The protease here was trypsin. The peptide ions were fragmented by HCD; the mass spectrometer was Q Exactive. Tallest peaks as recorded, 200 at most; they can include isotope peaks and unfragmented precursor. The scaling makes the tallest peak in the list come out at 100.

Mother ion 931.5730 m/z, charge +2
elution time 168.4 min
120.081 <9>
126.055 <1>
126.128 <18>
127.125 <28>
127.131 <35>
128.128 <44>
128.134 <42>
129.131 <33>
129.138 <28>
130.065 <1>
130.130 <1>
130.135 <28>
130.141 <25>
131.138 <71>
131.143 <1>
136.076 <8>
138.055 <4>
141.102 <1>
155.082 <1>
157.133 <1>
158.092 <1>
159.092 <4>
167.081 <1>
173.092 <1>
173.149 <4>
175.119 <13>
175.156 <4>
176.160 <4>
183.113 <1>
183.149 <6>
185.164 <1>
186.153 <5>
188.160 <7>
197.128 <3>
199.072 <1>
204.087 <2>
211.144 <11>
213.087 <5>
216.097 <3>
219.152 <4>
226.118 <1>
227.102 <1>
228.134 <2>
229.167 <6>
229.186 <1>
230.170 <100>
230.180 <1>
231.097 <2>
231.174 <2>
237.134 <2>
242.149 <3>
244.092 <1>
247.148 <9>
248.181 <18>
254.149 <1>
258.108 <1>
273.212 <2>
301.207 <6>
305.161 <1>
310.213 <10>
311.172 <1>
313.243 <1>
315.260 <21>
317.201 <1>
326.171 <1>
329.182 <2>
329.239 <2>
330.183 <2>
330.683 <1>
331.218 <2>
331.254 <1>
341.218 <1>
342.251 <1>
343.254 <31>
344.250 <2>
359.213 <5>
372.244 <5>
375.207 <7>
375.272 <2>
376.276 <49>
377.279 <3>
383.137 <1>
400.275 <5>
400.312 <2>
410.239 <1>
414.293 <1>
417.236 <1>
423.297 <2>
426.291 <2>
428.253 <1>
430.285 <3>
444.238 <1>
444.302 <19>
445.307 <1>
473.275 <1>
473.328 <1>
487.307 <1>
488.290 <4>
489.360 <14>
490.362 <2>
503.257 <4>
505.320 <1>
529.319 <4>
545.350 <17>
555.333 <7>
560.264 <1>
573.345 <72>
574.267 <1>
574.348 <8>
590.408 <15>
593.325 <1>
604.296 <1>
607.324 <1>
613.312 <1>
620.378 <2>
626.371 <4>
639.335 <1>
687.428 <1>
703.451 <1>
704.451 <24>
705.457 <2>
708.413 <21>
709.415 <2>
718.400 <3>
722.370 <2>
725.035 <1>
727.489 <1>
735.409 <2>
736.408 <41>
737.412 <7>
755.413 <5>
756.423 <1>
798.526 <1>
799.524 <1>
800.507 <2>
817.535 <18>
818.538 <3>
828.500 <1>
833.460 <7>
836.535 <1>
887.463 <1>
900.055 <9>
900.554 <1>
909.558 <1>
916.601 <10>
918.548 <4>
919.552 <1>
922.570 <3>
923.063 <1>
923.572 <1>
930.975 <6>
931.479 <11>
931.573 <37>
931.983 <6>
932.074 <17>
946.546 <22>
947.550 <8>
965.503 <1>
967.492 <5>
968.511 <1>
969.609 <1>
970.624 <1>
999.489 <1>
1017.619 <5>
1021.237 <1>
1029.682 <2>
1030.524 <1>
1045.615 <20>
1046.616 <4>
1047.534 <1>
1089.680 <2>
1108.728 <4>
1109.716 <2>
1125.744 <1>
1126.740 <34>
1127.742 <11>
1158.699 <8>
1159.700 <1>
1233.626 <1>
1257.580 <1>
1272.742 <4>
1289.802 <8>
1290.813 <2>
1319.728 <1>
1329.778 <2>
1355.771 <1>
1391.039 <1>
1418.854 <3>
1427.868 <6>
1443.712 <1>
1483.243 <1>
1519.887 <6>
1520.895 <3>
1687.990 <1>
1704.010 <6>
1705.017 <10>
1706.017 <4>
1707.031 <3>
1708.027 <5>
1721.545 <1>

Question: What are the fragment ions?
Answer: 230.17 = tag ion, 573.35 = b3, 131.14 = reporter ion, 376.28 = y1, 128.13 = reporter ion, 128.13 = reporter ion, 736.41 = b4, 931.57 = p++, 127.13 = reporter ion, 1126.74 = y8, 129.13 = reporter ion, 343.25 = b1, 130.14 = reporter ion, 129.14 = reporter ion, 127.13 = reporter ion, 130.14 = reporter ion, 704.45 = y4, 946.55 = b6, 315.26 = a1, 708.41 = a4, 1045.62 = b7, 444.30 = b2, 817.54 = y5, 126.13 = reporter ion, 545.35 = a3, 932.07 = p++ isotope, 590.41 = y3, 489.36 = y2, 211.14 = internal PL, 1127.74 = y8 isotope, 916.60 = y6, 310.21 = internal PLV, 1289.80 = y9, 1158.70 = b8, 947.55 = b6 isotope, 574.35 = b3 isotope, 136.08 = Y immonium, 555.33 = b3-H2O, 737.41 = b4 isotope, 833.46 = b5, 1519.89 = y11, 183.15 = internal PL-CO, 213.09 = internal TE-H2O, 1017.62 = a7, 918.55 = a6, 1272.74 = b9, 1046.62 = b7 isotope, 1108.73 = y8-H2O, 216.10 = internal NT, 377.28 = y1 isotope, 1418.85 = y10, 718.40 = b4-H2O, 818.54 = y5 isotope, 922.57 = p-H2O++, 1520.90 = y11 isotope, 705.46 = y4 isotope, 709.42 = a4 isotope, 490.36 = y2 isotope, 1109.72 = y8-NH3, 423.30 = internal PLVI, 329.18 = internal INT, 228.13 = internal IN, 1029.68 = y7, 231.17 = tag ion isotope, 1290.81 = y9 isotope, 800.51 = y5-NH3, 426.29 = b2-H2O, 231.10 = internal TE, 1159.70 = b8 isotope, 428.25 = internal VINT, 311.17 = internal INT-H2O, 131.14 = reporter ion, 687.43 = y4-NH3, 919.55 = a6 isotope, 473.28 = internal YPLV, 445.31 = b2 isotope, 1355.77 = b10-H2O, 130.13 = reporter ion

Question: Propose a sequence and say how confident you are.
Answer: (+229.16)-LTEYPLVINTLK(+229.16) (99%)

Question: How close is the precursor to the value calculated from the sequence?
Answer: Against the calculated m/z of 931.5738, the error is -0.9 ppm.

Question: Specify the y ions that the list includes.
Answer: y1, y2, y3, y4, y5, y6, y7, y8, y9, y10 and y11.

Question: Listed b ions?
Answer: b1, b2, b3, b4, b5, b6, b7, b8 and b9.